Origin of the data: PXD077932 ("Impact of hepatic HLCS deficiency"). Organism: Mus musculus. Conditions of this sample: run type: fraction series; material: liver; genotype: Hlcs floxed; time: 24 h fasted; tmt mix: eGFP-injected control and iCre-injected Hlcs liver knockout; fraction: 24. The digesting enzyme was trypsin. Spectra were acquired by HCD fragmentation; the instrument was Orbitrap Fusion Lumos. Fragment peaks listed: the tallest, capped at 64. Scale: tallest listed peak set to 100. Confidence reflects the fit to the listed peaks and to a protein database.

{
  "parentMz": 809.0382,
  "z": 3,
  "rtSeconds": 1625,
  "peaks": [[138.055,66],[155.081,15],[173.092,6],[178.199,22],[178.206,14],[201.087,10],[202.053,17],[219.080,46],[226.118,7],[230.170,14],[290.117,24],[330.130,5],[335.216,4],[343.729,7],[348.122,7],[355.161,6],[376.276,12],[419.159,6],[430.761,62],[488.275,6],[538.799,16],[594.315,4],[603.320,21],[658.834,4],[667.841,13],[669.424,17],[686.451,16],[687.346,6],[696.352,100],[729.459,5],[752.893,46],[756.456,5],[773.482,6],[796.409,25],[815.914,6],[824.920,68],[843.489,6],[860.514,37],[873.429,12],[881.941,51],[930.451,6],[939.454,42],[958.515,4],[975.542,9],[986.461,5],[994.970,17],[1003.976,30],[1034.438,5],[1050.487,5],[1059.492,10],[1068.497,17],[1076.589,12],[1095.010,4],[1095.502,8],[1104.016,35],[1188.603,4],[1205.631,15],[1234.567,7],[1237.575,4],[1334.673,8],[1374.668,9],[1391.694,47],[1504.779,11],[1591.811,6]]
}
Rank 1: AM[Oxidation]AEEDNGSIGEETDSSPGRK[TMT6plex], probability 99%
PTMs: oxidation on M2 and a TMT 6/10/11-plex tag on K21
Formula: C93[13C]4H158N27[15N]O42S
Theoretical neutral mass: 2424.0914 Da
Error: +0.6 ppm
Intensity explained: 87%
Bond coverage: 17 of 20
Source protein: Stromal interaction molecule 1 (Stim1, P70302)
Neutral mass: 2424.093 Da
Annotation: 155.081: b2-CH4SO, 173.092: int AE-CO, 201.087: int AE, 219.080: b2, 226.118: b3-CH4SO, 230.170: tag ion, 290.117: b3, 330.130: int AEE, 335.216: y4-NH3++, 343.729: y4++, 348.122: int M[Oxidation]AE, 355.161: b4-CH4SO, 376.276: y1, 419.159: b4, 430.761: y6++, 488.275: y7++, 538.799: y8++, 594.315: y9-H2O++, 603.320: y9++, 658.834: y10-H2O++, 667.841: y10++, 669.424: y4-NH3, 686.451: y4, 687.346: y11-H2O++, 696.352: y11++, 752.893: y12++, 756.456: y5-NH3, 773.482: y5, 796.409: y13++, 815.914: y14-H2O++, 824.920: y14++, 843.489: y6-NH3, 860.514: y6, 873.429: y15-NH3++, 881.941: y15++, 930.451: y16-H2O++, 939.454: y16++, 958.515: y7-NH3, 975.542: y7, 994.970: y17-H2O++, 1003.976: y17++, 1059.492: y18-H2O++, 1068.497: y18++, 1076.589: y8, 1095.010: y19-H2O++, 1095.502: y19-NH3++, 1104.016: y19++, 1188.603: y9-NH3, 1205.631: y9, 1334.673: y10, 1374.668: y11-NH3, 1391.694: y11, 1504.779: y12, 1591.811: y13